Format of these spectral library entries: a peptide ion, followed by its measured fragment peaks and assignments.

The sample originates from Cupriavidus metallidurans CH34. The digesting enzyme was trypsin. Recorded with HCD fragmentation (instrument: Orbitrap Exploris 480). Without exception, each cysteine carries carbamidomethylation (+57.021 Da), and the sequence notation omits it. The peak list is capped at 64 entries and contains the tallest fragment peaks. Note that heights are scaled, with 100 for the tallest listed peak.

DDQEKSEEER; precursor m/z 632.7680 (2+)
mass_to_charge:133.061 | y:4
mass_to_charge:158.092 | y:5 | id:y1-NH3
mass_to_charge:175.119 | y:34 | id:y1
mass_to_charge:185.055 | y:15
mass_to_charge:203.066 | y:14 | id:a2
mass_to_charge:212.103 | y:2
mass_to_charge:226.081 | y:2
mass_to_charge:230.080 | y:2
mass_to_charge:230.112 | y:3 | id:internal QE-CO
mass_to_charge:231.061 | y:27 | id:b2
mass_to_charge:240.097 | y:4 | id:internal QE-H2O
mass_to_charge:240.133 | y:14 | id:internal EK-H2O
mass_to_charge:241.082 | y:6
mass_to_charge:244.092 | y:8 | id:internal DQ
mass_to_charge:248.087 | y:19
mass_to_charge:258.107 | y:9 | id:internal QE
mass_to_charge:258.143 | y:2 | id:internal EK
mass_to_charge:269.124 | y:3
mass_to_charge:287.134 | y:3 | id:y2-NH3
mass_to_charge:304.161 | y:40 | id:y2
mass_to_charge:323.098 | y:3
mass_to_charge:324.080 | y:3
mass_to_charge:341.108 | y:5 | id:b3-H2O
mass_to_charge:342.089 | y:3 | id:b3-NH3
mass_to_charge:351.165 | y:3
mass_to_charge:356.108 | y:3
mass_to_charge:359.119 | y:21 | id:b3
mass_to_charge:368.191 | y:2
mass_to_charge:380.677 | y:2 | id:y6-NH3++
mass_to_charge:389.190 | y:7 | id:y6++
mass_to_charge:415.191 | y:2 | id:y3-H2O
mass_to_charge:422.193 | y:4
mass_to_charge:433.203 | y:16 | id:y3
mass_to_charge:444.706 | y:3 | id:y7-H2O++
mass_to_charge:456.210 | y:2
mass_to_charge:470.149 | y:2 | id:b4-H2O
mass_to_charge:471.136 | y:3 | id:b4-NH3
mass_to_charge:488.162 | y:7 | id:b4
mass_to_charge:499.727 | y:4
mass_to_charge:500.224 | y:8
mass_to_charge:508.735 | y:21 | id:y8-H2O++
mass_to_charge:509.229 | y:38 | id:y8-NH3++
mass_to_charge:517.741 | y:7 | id:y8++
mass_to_charge:544.233 | y:3 | id:y4-H2O
mass_to_charge:557.727 | y:2
mass_to_charge:562.246 | y:19 | id:y4
mass_to_charge:566.251 | y:2 | id:y9-H2O++
mass_to_charge:566.746 | y:3 | id:y9-NH3++
mass_to_charge:575.254 | y:13 | id:y9++
mass_to_charge:603.264 | y:2
mass_to_charge:615.251 | y:3
mass_to_charge:623.761 | y:8 | id:prec-H2O++
mass_to_charge:624.257 | y:11 | id:prec-NH3++
mass_to_charge:649.278 | y:100 | id:y5
mass_to_charge:649.381 | y:2
mass_to_charge:703.292 | y:3 | id:b6
mass_to_charge:759.367 | y:3 | id:y6-H2O
mass_to_charge:760.351 | y:5 | id:y6-NH3
mass_to_charge:777.372 | y:67 | id:y6
mass_to_charge:888.404 | y:9 | id:y7-H2O
mass_to_charge:906.414 | y:46 | id:y7
mass_to_charge:961.382 | y:3
mass_to_charge:1017.444 | y:6 | id:y8-NH3
mass_to_charge:1034.470 | y:7 | id:y8
How sure: very strong

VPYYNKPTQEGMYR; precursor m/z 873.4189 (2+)
mass_to_charge:169.134 | y:17 | id:a2
mass_to_charge:175.120 | y:8 | id:y1
mass_to_charge:192.289 | y:3
mass_to_charge:197.128 | y:26 | id:b2
mass_to_charge:226.119 | y:7
mass_to_charge:233.128 | y:15 | id:internal PY-CO
mass_to_charge:243.145 | y:6 | id:internal NK
mass_to_charge:261.123 | y:25 | id:internal PY
mass_to_charge:278.114 | y:4 | id:internal YN
mass_to_charge:299.140 | y:3
mass_to_charge:330.793 | y:3
mass_to_charge:342.181 | y:6 | id:b3-H2O
mass_to_charge:360.192 | y:13 | id:b3
mass_to_charge:389.187 | y:3
mass_to_charge:406.207 | y:4 | id:internal YNK
mass_to_charge:424.187 | y:12 | id:internal PYY
mass_to_charge:491.229 | y:3 | id:y8++
mass_to_charge:495.265 | y:4
mass_to_charge:523.254 | y:6 | id:b4
mass_to_charge:526.247 | y:12 | id:y4
mass_to_charge:538.228 | y:6 | id:internal PYYN
mass_to_charge:555.276 | y:4 | id:y9++
mass_to_charge:612.801 | y:3
mass_to_charge:637.302 | y:3 | id:b5
mass_to_charge:638.297 | y:3
mass_to_charge:645.292 | y:3
mass_to_charge:649.298 | y:4
mass_to_charge:655.287 | y:6 | id:y5
mass_to_charge:666.321 | y:5 | id:internal PYYNK
mass_to_charge:685.314 | y:4 | id:y11-NH3++
mass_to_charge:693.828 | y:4 | id:y11++
mass_to_charge:765.390 | y:5 | id:b6
mass_to_charge:775.355 | y:5 | id:y12++
mass_to_charge:775.860 | y:5 | id:y12++ M+1
mass_to_charge:815.375 | y:8 | id:y13-NH3++
mass_to_charge:823.880 | y:15 | id:y13++
mass_to_charge:824.385 | y:21 | id:y13++ M+1
mass_to_charge:864.412 | y:3 | id:prec-H2O++
mass_to_charge:864.908 | y:5 | id:prec-NH3++
mass_to_charge:884.396 | y:4 | id:y7
mass_to_charge:964.428 | y:5 | id:y8-NH3
mass_to_charge:981.444 | y:100 | id:y8
mass_to_charge:1109.538 | y:14 | id:y9
mass_to_charge:1206.581 | y:4 | id:y10-NH3
mass_to_charge:1207.544 | y:4
mass_to_charge:1223.590 | y:23 | id:y10
mass_to_charge:1386.641 | y:19 | id:y11
mass_to_charge:1549.705 | y:15 | id:y12
How sure: very strong